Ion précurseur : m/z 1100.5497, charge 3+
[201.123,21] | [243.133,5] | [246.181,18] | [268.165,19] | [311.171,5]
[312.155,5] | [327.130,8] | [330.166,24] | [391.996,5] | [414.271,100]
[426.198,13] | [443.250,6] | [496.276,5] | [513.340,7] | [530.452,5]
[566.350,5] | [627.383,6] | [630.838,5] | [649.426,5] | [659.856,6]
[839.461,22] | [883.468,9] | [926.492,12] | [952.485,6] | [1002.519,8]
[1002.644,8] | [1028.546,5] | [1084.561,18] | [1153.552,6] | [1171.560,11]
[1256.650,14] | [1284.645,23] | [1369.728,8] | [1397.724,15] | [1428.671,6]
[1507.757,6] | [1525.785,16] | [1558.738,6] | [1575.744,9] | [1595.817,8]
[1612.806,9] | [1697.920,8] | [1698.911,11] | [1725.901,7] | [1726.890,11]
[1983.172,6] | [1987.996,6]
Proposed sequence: SLELAEGADRELLQSIFDNNGTSPDNVPAVK
Probability correct: 99%
Runners-up: n/a
Modifications: none; Calculated mass: 3298.6317 Da; Error: -1.4 ppm; Backbone bonds with an ion: 17 of 30; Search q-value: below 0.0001; Protein: Isoprenyl synthetase (CT0256, Q8KFR6); Location: 251-281; Observed mass: 3298.627 Da; Residues the ladder does not order: S1-L2, A5-E11, F17-D18, G21-T22, P24-D25, P28-A29, V30-K31
Annotated peaks: 201.123 b2, 243.133 internal LE, 246.181 y2, 268.165 internal VPA, 311.171 internal NVP, 312.155 b3-H2O, 327.130 internal PDN, 330.166 b3, 414.271 y4, 426.198 internal PDNV, 443.250 b4, 496.276 b5-H2O, 513.340 y5, 627.383 y6, 839.461 y8, 926.492 y9, 1084.561 y11, 1153.552 b11-H2O, 1171.560 b11, 1256.650 a12, 1284.645 b12, 1369.728 a13, 1397.724 b13, 1525.785 b14, 1612.806 b15, 1725.901 b16, 1726.890 b16 iso1, 1987.996 b18

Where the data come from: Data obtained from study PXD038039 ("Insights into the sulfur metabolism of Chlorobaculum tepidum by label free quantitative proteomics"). The biological material was derived from Chlorobaculum tepidum TLS. The sample: material: whole cell lysate; time: 40 hours post incubation. Proteins were subjected to digestion with trypsin. Fragmented using HCD.